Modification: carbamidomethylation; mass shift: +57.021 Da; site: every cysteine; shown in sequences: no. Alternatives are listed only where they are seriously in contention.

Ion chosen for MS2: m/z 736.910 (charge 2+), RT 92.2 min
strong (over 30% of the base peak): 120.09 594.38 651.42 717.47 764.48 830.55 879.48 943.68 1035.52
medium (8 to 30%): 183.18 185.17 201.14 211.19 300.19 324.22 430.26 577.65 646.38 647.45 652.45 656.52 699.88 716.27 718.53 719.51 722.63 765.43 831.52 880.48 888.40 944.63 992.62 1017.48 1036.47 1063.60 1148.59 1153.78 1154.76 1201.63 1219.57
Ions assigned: 430.26 -> y4, 646.38 -> y6, 717.47 -> y7, 830.55 -> y8, 943.68 -> y9, 1153.78 -> y11, 577.65 -> y11 2+, 300.19 -> y3-NH3, 120.09 -> Imm-F, 718.53 -> y7 iso1, 831.52 -> y8 iso1, 944.63 -> y9 iso1
Potential peptides:
- GDFPILIATDLAAR (90%)
PTMs: none | Calculated mass: 1471.8035 Da | Explained intensity: 34% | Cleavages seen: 6 of 13 | Protein match: RNA helicase (TGME49_264160, S8F288) | Taxon: Toxoplasma gondii | Order not fixed by the main ion series: G1-F3, P4-I5, T9-D10, L11-R14

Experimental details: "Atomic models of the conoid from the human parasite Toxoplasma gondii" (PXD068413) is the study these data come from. The sample material stems from Toxoplasma gondii. The proteins were cleaved with trypsin. Which instrument? Orbitrap Eclipse. Fragment tolerance: 0.5 m/z.